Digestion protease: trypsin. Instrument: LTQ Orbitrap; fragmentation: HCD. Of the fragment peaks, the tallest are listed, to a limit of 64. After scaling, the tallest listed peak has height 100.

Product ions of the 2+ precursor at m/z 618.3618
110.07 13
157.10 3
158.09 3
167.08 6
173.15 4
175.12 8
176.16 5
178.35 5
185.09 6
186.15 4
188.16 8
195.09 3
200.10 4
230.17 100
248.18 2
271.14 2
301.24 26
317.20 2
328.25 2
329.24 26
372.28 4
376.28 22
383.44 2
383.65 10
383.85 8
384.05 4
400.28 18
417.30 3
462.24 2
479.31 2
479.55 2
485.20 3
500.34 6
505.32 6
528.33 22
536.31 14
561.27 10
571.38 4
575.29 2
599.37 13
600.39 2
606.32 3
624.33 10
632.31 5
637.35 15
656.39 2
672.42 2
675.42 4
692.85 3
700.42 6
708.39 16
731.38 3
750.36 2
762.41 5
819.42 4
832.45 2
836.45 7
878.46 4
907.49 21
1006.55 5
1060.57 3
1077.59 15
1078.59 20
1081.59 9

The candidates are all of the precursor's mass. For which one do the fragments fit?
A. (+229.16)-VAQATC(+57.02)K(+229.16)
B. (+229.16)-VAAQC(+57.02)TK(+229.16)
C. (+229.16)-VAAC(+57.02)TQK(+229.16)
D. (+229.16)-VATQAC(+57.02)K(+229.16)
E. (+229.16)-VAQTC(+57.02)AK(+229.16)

A, sequence (+229.16)-VAQATC(+57.02)K(+229.16).

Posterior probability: 99%
Annotation: intact tag 230.17, AQA internal 271.14, a1 301.24, b1 329.24, a2 372.28, y1 376.28, b2 400.28, a3 500.34, b3 528.33, y2 536.31, a4 571.38, b4 599.37, y3 637.35, a5 672.42, b5 700.42, y4 708.39, y5-NH3 819.42, y5 836.45, y6 907.49